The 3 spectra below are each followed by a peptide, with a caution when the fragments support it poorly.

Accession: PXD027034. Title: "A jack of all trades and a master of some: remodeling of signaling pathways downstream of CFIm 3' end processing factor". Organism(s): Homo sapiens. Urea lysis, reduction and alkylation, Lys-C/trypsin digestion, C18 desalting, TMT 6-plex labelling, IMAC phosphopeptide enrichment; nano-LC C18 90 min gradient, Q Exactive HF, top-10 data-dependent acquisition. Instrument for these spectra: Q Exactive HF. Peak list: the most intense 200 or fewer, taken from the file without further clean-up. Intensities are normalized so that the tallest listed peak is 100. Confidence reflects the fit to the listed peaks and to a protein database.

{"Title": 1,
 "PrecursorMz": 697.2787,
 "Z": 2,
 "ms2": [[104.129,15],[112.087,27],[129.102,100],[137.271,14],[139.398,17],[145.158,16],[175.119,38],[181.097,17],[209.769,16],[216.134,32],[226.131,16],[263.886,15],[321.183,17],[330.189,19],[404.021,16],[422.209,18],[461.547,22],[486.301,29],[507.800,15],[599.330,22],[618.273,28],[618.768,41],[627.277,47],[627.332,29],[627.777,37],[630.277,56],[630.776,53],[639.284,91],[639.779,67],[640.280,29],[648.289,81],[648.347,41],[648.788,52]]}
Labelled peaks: none
Best match: no peptide assigned
Observed mass: 1392.543 Da

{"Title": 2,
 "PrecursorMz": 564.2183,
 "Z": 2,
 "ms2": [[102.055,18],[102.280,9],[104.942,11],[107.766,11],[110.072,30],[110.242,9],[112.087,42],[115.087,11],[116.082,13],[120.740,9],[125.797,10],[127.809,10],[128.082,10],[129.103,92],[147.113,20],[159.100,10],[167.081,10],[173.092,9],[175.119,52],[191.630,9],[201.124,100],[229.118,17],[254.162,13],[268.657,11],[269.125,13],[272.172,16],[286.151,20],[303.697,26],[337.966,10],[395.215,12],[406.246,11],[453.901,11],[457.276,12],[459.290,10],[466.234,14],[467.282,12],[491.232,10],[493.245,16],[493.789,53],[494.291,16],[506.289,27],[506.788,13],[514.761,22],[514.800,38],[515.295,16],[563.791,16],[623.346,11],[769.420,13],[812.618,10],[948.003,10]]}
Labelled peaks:
mz,ion
110.072,imm H
112.087,imm R-NH3
175.119,y1
201.124,a2
229.118,b2
254.162,y2-H2O
272.172,y2
286.151,b3
Best match: DLGT(ph)T(ph)AHPR
ID confidence: near certain, 99%
Molecular formula: C40H68N14O20P2; Explained intensity: 30%; Bonds covered: 4 of 8; Source protein: Protein ALEX (GNAS, P84996); Observed mass: 1126.422 Da

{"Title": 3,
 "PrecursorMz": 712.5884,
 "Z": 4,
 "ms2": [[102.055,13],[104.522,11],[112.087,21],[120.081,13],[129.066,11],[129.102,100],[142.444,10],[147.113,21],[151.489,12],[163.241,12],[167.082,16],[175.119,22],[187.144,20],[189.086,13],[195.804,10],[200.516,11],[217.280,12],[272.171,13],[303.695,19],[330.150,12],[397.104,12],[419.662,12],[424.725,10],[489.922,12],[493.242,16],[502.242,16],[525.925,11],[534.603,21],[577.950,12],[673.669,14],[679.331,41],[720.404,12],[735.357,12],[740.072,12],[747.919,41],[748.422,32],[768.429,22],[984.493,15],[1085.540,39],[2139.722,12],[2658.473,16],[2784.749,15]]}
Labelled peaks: none
Best match: no peptide assigned
Observed mass: 2846.324 Da